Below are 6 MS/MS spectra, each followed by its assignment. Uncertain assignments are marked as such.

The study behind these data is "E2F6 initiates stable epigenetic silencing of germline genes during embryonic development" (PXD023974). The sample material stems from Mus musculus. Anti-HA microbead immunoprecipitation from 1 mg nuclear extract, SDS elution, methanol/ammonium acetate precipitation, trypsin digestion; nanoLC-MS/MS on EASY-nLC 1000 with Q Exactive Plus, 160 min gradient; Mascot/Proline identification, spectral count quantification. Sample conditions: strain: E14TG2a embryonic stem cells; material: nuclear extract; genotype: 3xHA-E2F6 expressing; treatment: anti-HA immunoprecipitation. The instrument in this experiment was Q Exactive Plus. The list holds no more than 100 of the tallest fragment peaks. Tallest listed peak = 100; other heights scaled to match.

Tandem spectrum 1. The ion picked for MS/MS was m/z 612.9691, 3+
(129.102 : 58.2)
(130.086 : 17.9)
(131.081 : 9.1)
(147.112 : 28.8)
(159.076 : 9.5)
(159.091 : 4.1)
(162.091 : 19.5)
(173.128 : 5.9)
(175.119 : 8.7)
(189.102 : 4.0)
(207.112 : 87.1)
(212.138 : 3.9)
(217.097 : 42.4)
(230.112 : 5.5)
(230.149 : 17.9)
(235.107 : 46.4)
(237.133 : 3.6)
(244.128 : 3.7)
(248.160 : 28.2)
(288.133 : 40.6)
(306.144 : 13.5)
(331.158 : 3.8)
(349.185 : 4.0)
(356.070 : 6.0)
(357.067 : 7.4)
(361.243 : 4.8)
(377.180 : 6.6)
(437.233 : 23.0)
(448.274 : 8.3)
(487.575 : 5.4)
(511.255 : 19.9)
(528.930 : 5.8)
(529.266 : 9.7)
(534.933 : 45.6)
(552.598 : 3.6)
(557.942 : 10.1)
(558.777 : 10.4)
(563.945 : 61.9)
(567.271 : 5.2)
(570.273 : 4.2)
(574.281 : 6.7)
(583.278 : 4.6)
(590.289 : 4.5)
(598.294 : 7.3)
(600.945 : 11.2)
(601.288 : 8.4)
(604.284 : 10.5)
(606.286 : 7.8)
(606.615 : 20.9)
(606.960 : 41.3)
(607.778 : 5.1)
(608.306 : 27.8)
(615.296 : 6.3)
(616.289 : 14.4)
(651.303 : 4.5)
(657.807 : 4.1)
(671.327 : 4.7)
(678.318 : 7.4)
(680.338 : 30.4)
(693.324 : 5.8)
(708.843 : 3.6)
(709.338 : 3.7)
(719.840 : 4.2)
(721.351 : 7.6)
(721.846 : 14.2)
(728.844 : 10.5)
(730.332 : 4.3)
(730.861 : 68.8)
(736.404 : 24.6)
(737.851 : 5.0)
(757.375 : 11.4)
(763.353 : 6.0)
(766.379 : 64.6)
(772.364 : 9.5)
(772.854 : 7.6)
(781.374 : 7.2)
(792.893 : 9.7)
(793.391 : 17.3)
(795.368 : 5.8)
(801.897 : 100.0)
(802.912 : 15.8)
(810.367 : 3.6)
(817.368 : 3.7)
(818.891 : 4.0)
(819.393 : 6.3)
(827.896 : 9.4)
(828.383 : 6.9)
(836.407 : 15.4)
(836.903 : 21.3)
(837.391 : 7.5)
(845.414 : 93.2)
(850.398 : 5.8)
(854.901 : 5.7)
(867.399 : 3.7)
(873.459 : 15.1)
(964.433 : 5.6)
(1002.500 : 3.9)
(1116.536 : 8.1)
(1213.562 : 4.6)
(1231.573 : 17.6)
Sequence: FSAATKDNEHKC[Carbamidomethyl]SLTK
Confidence: 0.99
Share of listed intensity explained: 79%; Cleavages seen: 15 of 15; Protein's organism: Mus musculus; Observed mass: 1835.885 Da
Peak assignments:
- 129.10: y1-18
- 130.09: y1-17
- 131.08: int SA-28
- 147.11: y1
- 159.08: int SA
- 207.11: a2
- 217.10: b2-18
- 230.11: int SAA
- 230.15: y2-18
- 235.11: b2
- 244.13: int KD
- 248.16: y2
- 288.13: b3-18
- 306.14: b3
- 331.16: int SAAT
- 349.19: a4
- 361.24: y3
- 377.18: b4
- 437.23: y7^2+
- 448.27: y4
- 511.26: y13^3+
- 534.93: y14^3+
- 558.78: y9^2+
- 563.95: y15^3+
- 590.29: y5-18
- 606.29: b11-18^2+
- 606.96: precursor-18^3+
- 607.78: y10-17^2+
- 608.31: y5
- 615.30: b11^2+
- 616.29: y10^2+
- 671.33: y11-18^2+
- 680.34: y11^2+
- 721.35: b7
- 730.86: y12^2+
- 736.40: y6
- 757.38: y13-18^2+
- 766.38: y13^2+
- 792.89: y14-18^2+
- 793.39: y14-17^2+
- 795.37: b14^2+
- 801.90: y14^2+
- 836.41: y15-18^2+
- 836.90: y15-18^2+ isotope
- 837.39: y15-18^2+ 2nd isotope
- 845.41: y15^2+
- 873.46: y7
- 964.43: b9
- 1002.50: y8
- 1116.54: y9
- 1213.56: y10-18
- 1231.57: y10

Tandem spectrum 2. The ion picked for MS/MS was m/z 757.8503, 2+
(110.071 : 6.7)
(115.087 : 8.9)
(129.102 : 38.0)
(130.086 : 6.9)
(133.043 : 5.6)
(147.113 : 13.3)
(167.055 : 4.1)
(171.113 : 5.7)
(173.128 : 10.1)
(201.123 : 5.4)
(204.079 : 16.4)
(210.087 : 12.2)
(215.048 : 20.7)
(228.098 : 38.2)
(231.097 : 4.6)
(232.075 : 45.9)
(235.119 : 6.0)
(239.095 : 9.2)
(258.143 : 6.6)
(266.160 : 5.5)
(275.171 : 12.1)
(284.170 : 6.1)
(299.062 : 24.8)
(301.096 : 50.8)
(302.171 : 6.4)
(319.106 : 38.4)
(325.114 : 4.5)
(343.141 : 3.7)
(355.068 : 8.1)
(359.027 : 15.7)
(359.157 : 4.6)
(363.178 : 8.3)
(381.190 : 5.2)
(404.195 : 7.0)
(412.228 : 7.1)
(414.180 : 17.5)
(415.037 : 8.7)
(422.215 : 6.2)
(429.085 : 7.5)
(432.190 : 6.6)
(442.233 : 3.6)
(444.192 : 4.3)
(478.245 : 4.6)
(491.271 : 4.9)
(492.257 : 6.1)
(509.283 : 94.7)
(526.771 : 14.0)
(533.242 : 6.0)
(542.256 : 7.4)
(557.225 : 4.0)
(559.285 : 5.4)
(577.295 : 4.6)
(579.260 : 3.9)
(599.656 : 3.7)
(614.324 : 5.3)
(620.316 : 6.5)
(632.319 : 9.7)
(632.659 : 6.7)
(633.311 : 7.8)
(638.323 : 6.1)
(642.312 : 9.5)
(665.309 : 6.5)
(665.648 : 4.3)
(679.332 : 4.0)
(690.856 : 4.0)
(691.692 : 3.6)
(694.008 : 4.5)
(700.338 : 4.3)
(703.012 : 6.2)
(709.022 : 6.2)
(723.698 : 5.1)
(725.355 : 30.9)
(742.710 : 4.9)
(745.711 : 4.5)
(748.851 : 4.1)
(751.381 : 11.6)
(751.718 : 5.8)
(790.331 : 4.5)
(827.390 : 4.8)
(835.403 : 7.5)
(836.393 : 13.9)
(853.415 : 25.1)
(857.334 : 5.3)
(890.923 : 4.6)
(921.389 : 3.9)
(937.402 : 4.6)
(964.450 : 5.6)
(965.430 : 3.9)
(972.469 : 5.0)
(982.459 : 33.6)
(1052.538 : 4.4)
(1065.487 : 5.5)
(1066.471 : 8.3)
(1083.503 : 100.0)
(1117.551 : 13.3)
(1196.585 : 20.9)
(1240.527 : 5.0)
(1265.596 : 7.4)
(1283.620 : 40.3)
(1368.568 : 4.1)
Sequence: AC[Carbamidomethyl]SITEQSEPHQK
Confidence: 0.99
Share of listed intensity explained: 67%; Cleavages seen: 11 of 12; Protein's organism: Mus musculus; Observed mass: 1513.686 Da
Peak assignments:
- 110.07: immonium H
- 129.10: y1-18
- 130.09: y1-17
- 133.04: immonium C(cam)
- 147.11: y1
- 173.13: int SI-28
- 201.12: int SI
- 204.08: a2
- 231.10: int TE
- 232.08: b2
- 235.12: int PH
- 258.14: y2-17
- 275.17: y2
- 301.10: b3-18
- 302.17: int SIT
- 319.11: b3
- 359.16: int TEQ
- 363.18: y6^2+
- 404.20: a4
- 412.23: y3
- 414.18: b4-18
- 432.19: b4
- 491.27: y4-18
- 492.26: y4-17
- 509.28: y4
- 533.24: b5
- 542.26: y9^2+
- 620.32: y5-18
- 633.31: y11-18^2+
- 638.32: y5
- 642.31: y11^2+
- 725.36: y6
- 790.33: b7
- 835.40: y7-18
- 836.39: y7-17
- 853.42: y7
- 964.45: y8-18
- 965.43: y8-17
- 982.46: y8
- 1065.49: y9-18
- 1066.47: y9-17
- 1083.50: y9
- 1196.59: y10
- 1240.53: b11
- 1265.60: y11-18
- 1283.62: y11
- 1368.57: b12

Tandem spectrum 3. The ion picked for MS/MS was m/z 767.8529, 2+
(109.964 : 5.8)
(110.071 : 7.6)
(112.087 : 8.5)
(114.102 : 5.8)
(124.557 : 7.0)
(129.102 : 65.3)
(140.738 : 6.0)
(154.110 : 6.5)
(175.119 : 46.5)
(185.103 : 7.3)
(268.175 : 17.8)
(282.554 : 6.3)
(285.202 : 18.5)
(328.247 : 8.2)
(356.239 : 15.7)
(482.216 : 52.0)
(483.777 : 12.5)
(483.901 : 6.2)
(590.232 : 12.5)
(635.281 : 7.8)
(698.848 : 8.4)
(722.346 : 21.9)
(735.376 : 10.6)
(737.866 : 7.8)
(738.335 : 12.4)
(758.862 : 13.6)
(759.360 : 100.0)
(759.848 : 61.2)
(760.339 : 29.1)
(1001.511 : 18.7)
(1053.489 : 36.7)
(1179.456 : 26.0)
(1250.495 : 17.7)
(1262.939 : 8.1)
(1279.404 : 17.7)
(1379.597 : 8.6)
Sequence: unknown
Observed mass: 1533.691 Da

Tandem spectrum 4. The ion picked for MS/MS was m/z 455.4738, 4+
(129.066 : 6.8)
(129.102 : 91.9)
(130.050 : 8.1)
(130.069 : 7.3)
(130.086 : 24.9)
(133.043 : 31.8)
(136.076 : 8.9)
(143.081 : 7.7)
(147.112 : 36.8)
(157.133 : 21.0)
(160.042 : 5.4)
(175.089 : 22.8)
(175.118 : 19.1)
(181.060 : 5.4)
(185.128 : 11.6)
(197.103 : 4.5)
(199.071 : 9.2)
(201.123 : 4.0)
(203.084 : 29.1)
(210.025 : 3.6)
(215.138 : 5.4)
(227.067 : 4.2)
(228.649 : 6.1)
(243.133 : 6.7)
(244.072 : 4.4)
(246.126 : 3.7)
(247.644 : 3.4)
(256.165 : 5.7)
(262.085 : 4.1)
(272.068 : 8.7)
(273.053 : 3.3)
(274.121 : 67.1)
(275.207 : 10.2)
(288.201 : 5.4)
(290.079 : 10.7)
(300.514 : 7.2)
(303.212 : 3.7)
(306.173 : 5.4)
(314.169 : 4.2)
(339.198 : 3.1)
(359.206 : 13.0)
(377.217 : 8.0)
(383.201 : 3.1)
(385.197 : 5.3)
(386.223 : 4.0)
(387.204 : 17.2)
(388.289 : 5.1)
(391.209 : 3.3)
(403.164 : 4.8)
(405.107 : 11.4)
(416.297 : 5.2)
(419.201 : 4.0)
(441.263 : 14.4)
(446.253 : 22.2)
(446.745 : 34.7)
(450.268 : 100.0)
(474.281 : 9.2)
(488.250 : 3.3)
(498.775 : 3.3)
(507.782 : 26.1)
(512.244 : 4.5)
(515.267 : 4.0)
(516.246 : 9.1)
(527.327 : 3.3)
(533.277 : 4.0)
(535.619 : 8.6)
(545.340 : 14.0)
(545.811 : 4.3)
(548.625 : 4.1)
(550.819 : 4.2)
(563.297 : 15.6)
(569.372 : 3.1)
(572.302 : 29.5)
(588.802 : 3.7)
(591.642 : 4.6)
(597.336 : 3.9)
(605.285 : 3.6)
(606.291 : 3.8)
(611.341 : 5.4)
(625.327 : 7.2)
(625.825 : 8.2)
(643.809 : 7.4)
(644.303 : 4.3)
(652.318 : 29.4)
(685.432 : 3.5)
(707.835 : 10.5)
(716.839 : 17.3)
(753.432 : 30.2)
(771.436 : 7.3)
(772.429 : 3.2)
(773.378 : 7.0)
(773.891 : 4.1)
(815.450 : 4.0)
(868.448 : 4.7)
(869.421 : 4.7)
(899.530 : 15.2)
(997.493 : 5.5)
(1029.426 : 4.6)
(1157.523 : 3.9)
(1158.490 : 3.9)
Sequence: MAALEC[Carbamidomethyl]EDPERELKK
Confidence: 0.99
Share of listed intensity explained: 69%; Cleavages seen: 10 of 14; Protein's organism: Mus musculus; Observed mass: 1817.866 Da
Peak assignments:
- 129.10: y1-18
- 130.09: y1-17
- 133.04: immonium C(cam)
- 143.08: int AA
- 147.11: y1
- 157.13: int AL-28
- 175.09: a2
- 185.13: int AL
- 203.08: b2
- 215.14: int LE-28
- 243.13: int LE
- 246.13: a3
- 256.17: int AAL
- 262.09: int EC[Carbamidomethyl]-28
- 272.07: int EC[Carbamidomethyl]-18
- 274.12: b3
- 275.21: y2
- 290.08: int EC[Carbamidomethyl]
- 300.51: y7^3+
- 314.17: int ALE
- 359.21: a4
- 383.20: int PER
- 387.20: b4
- 388.29: y3
- 403.16: int LEC[Carbamidomethyl]
- 405.11: int C[Carbamidomethyl]ED
- 441.26: y7-18^2+
- 450.27: y7^2+
- 488.25: a5
- 498.78: y8-18^2+
- 507.78: y8^2+
- 512.24: int PERE
- 516.25: b5
- 527.33: int RELK
- 572.30: y9^2+
- 625.33: int PEREL
- 643.81: y10-17^2+
- 644.30: y10-17^2+ isotope
- 652.32: y10^2+
- 707.84: y11-18^2+
- 716.84: y11^2+
- 753.43: int PERELK
- 773.38: y12^2+
- 773.89: y12^2+ isotope
- 899.53: y7

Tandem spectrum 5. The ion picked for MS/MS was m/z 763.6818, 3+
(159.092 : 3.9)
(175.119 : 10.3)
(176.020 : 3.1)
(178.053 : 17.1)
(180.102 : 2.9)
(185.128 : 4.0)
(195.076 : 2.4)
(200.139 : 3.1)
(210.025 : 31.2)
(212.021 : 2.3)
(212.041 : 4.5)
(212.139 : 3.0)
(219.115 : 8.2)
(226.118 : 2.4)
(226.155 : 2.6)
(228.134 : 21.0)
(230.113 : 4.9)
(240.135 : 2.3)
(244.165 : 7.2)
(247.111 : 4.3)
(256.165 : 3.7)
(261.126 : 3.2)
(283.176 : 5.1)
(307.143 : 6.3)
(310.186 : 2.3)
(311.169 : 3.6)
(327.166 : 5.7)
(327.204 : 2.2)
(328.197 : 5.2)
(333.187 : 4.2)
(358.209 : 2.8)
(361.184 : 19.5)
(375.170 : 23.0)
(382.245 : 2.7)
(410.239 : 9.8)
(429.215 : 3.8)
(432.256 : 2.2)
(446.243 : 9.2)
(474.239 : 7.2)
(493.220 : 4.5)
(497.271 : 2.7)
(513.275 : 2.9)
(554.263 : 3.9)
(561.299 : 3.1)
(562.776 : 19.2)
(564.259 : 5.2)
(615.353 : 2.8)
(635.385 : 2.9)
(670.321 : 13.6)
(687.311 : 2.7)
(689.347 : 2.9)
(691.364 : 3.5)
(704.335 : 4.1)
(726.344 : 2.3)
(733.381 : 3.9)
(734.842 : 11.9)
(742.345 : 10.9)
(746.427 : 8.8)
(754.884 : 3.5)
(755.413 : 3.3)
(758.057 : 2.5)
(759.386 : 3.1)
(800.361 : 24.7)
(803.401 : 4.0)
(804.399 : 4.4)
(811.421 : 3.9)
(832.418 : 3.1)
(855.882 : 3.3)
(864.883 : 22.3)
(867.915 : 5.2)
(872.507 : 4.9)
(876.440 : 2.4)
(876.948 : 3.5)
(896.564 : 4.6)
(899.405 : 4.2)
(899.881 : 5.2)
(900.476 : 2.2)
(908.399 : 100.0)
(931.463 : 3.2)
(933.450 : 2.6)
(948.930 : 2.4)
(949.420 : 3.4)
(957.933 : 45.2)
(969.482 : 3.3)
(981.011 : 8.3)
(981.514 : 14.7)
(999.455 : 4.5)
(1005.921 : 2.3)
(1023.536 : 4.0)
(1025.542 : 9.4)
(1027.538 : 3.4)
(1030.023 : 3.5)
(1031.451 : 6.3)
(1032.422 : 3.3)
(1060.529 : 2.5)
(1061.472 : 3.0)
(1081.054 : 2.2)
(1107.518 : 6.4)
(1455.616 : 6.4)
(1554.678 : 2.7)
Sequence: GGLM[Oxidation]VSEMESQPPSRGPGDGER
Confidence: 0.99
Share of listed intensity explained: 57%; Cleavages seen: 11 of 21; Protein's organism: Mus musculus; Observed mass: 2288.024 Da
Peak assignments:
- 175.12: y1
- 200.14: a3
- 219.12: int M[Oxidation]V-28
- 226.12: int QP
- 228.13: b3
- 247.11: int M[Oxidation]V
- 261.13: int LM[Oxidation]
- 311.17: b4-64
- 361.18: y3
- 375.17: b4
- 410.24: b5-64
- 446.24: a5
- 474.24: b5
- 497.27: b6-64
- 554.26: y11-17^2+
- 562.78: y11^2+
- 670.32: y13^2+
- 687.31: y7
- 734.84: y14^2+
- 742.35: precursor-64^3+
- 800.36: y15^2+
- 855.88: y16-18^2+
- 864.88: y16^2+
- 899.88: y17-17^2+
- 908.40: y17^2+
- 948.93: y18-18^2+
- 949.42: y18-17^2+
- 957.93: y18^2+
- 999.46: y19-64^2+
- 1031.45: y19^2+
- 1107.52: y11-17

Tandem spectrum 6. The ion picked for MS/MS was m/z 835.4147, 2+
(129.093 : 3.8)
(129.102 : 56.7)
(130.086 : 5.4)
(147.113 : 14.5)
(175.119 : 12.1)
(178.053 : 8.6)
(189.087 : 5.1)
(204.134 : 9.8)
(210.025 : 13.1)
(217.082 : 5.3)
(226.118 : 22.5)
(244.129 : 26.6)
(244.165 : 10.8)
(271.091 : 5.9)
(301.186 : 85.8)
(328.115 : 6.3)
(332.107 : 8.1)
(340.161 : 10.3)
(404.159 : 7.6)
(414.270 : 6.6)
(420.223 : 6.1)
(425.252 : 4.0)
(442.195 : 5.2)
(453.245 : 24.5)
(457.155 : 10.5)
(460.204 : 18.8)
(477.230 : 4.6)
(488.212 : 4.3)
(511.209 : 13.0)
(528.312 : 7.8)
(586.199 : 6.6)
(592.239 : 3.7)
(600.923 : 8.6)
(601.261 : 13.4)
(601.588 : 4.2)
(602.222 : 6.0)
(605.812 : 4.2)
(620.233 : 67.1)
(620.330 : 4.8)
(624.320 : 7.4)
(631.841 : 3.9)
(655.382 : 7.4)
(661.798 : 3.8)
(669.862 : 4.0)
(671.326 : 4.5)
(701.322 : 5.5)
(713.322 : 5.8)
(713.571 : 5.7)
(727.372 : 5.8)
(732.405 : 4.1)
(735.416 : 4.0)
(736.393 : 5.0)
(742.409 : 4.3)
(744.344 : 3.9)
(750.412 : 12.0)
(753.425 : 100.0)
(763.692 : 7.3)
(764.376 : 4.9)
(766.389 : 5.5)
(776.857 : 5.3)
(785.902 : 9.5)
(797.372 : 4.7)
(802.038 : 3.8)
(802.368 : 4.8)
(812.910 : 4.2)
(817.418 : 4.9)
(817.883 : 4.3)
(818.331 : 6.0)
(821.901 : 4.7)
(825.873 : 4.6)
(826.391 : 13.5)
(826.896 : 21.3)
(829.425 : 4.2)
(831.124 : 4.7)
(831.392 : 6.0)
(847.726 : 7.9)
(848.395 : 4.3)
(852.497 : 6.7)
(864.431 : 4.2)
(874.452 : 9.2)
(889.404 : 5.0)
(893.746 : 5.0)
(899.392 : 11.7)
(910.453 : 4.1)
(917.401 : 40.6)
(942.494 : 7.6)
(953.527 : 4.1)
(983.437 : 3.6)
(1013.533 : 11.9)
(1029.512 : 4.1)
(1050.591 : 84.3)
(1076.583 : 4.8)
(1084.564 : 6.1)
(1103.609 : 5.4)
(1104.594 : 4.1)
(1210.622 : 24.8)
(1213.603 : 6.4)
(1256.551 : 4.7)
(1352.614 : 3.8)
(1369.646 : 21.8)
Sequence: SEDKC[Carbamidomethyl]PTVPQNLPGK
Confidence: 0.99
Share of listed intensity explained: 65%; Cleavages seen: 11 of 14; Protein's organism: Mus musculus; Observed mass: 1668.815 Da
Peak assignments:
- 129.10: y1-18
- 130.09: y1-17
- 147.11: y1
- 189.09: a2
- 204.13: y2
- 217.08: b2
- 226.12: int PQ
- 244.13: int DK
- 301.19: y3
- 332.11: b3
- 340.16: int PQN
- 404.16: int DKC[Carbamidomethyl]
- 414.27: y4
- 442.20: b4-18
- 453.25: int PQNL
- 460.20: b4
- 528.31: y5
- 592.24: a5
- 602.22: b5-18
- 605.81: y11^2+
- 620.23: b5
- 669.86: y12^2+
- 727.37: y13^2+
- 736.39: y7-17
- 753.43: y7
- 818.33: b7
- 826.90: precursor-17^2+
- 852.50: y8
- 889.40: a8
- 899.39: b8-18
- 917.40: b8
- 1050.59: y10
- 1210.62: y11
- 1256.55: b11
- 1352.61: b12-17
- 1369.65: b12